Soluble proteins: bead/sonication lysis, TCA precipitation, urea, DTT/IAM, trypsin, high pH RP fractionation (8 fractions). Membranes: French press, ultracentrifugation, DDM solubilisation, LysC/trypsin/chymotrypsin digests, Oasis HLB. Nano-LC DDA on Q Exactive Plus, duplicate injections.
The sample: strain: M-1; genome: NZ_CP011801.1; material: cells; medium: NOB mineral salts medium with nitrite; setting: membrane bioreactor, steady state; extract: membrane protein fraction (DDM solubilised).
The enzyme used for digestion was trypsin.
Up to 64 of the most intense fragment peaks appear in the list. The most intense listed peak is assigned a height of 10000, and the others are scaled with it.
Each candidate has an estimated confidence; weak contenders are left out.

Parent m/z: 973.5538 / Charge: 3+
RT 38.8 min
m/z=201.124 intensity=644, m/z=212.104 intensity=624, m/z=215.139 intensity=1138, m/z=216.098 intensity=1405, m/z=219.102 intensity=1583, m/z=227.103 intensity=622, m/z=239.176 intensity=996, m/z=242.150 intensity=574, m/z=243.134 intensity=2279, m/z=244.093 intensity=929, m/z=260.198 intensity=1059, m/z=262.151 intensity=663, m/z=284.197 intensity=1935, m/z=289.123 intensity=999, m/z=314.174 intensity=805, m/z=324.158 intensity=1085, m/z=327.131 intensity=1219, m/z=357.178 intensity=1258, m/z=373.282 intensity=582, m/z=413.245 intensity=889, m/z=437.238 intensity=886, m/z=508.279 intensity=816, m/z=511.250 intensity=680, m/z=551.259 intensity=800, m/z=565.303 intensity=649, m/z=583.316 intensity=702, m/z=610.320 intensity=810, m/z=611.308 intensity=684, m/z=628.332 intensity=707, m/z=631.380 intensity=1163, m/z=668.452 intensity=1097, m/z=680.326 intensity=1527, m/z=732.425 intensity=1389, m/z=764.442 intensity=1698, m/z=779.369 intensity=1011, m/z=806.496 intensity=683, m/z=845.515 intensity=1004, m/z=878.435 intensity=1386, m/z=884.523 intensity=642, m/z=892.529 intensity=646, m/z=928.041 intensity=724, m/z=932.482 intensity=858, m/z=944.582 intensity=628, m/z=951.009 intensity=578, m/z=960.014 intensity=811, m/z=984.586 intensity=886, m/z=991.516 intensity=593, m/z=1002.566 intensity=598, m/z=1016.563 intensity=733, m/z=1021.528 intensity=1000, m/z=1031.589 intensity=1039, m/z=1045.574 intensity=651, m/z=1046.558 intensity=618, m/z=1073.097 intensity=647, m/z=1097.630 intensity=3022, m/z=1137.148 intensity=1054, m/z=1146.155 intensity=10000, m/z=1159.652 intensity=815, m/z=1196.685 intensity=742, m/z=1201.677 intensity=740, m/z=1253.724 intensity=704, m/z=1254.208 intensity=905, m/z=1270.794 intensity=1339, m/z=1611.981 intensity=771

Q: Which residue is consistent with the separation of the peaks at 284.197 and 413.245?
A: The difference is 129.048, which corresponds to glutamate (E), residue mass 129.043.

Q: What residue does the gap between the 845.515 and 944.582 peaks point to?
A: The distance between the peaks is 99.067, which fits the residue mass of valine (V), 99.068.

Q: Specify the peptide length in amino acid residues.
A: The peptide has 29 residues.

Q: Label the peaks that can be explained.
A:
260.198  y2
373.282  y3
631.380  y7
732.425  y8
845.515  y9
944.582  y10
1270.794  y13
1611.981  y16
806.496  y16 2+
892.529  y18 2+
928.041  y19 2+
984.586  y20 2+
1097.630  y22 2+
1146.155  y23 2+
1196.685  y24 2+
284.197  b3
413.245  b4
628.332  b6
1137.148  y23-H2O 2+
610.320  b6-H2O
611.308  b6-NH3
1046.558  b10-H2O
201.124  int(SL)
215.139  int(LT)
216.098  int(NT)
227.103  int(PE)
242.150  int(LAG)
243.134  int(LE)
244.093  int(EN)
314.174  int(ALE)
324.158  int(PPE)
357.178  int(LEN)
437.238  int(PPEL)
508.279  int(PPELA)
565.303  int(PPELAG)

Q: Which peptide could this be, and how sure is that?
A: VALENTPPELAGDIIDRGIVLTGGGSLLK
Probability correct: 0.90
Could also be: none found

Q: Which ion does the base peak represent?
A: m/z 1146.155 corresponds to y23 2+, i.e. the last 23 residues (PPELAGDIIDRGIVLTGGGSLLK), charge 2+.

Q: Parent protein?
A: Cell shape-determining protein MreB (mreB, A0A0K2G8L5), residues 270 to 298.

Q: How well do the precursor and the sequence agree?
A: With a calculated m/z of 973.5448, the error comes to +9.3 ppm.